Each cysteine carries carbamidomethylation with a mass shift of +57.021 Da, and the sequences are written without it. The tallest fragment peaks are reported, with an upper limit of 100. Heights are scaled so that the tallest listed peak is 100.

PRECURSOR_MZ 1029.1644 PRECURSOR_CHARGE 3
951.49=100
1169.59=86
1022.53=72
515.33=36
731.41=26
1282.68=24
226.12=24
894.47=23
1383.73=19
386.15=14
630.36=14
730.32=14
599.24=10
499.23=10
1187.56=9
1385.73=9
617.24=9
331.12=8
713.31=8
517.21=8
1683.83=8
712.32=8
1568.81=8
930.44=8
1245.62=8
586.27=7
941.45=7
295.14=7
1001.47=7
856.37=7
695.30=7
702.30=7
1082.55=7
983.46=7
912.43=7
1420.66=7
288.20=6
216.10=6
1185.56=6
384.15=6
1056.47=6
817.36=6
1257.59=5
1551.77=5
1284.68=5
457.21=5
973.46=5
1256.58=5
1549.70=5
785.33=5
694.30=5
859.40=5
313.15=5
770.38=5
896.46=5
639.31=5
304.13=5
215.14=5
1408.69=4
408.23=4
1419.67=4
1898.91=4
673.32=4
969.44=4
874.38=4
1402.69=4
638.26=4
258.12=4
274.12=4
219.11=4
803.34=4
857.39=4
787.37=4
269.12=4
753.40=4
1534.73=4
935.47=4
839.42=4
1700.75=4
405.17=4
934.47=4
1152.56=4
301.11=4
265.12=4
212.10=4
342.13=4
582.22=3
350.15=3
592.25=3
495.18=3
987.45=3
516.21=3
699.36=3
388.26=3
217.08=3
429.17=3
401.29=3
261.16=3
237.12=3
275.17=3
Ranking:
1) GSSPQCISLAWSQDGQTLFAGYTDNIIR - firm
Modified residues: only the fixed ones
Theoretical neutral mass: 3084.4611 Da
Matched intensity: 73%
Cleavages seen: 19 of 27
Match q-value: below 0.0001
Neutral mass: 3084.471 Da
Residues whose order the peaks leave open: G1-Q5, C6-I7, S12-Q13, G15-Q16, I27-R28
Identified fragments: 288.20 -> y2, 401.29 -> y3, 515.33 -> y4, 630.36 -> y5, 731.41 -> y6, 894.47 -> y7, 951.49 -> y8, 1022.53 -> y9, 1169.59 -> y10, 1282.68 -> y11, 1383.73 -> y12, 1568.81 -> y14, 1683.83 -> y15, 1898.91 -> y17, 457.21 -> b5, 730.32 -> b7, 817.36 -> b8, 930.44 -> b9, 1001.47 -> b10, 1187.56 -> b11, 934.47 -> y8-NH3, 1152.56 -> y10-NH3, 1551.77 -> y14-NH3, 941.45 -> y17-NH3(2+), 712.32 -> b7-H2O, 912.43 -> b9-H2O, 983.46 -> b10-H2O, 1256.58 -> b12-H2O, 215.14 -> internal TL, 216.10 -> internal SQ, 217.08 -> internal TD, 219.11 -> internal FA, 226.12 -> internal PQ, 237.12 -> internal YT-CO, 258.12 -> internal AW, 261.16 -> internal LF, 265.12 -> internal YT, 274.12 -> internal CI, 295.14 -> internal SPQ-H2O, 301.11 -> internal QDG, 313.15 -> internal SPQ, 331.12 -> internal SQD, 386.15 -> internal PQC, 429.17 -> internal QDGQ, 499.23 -> internal PQCI, 517.21 -> internal WSQD, 586.27 -> internal PQCIS, 699.36 -> internal PQCISL, 935.47 -> y8-NH3 iso1, 1257.59 -> b12-H2O iso1

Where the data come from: Apparently 1 µg total protein injected on a Q Exactive with a 12 cm column at room temperature; acetic acid may have been used in extraction. Cleavage enzyme: trypsin. Peptide fragmentation: HCD.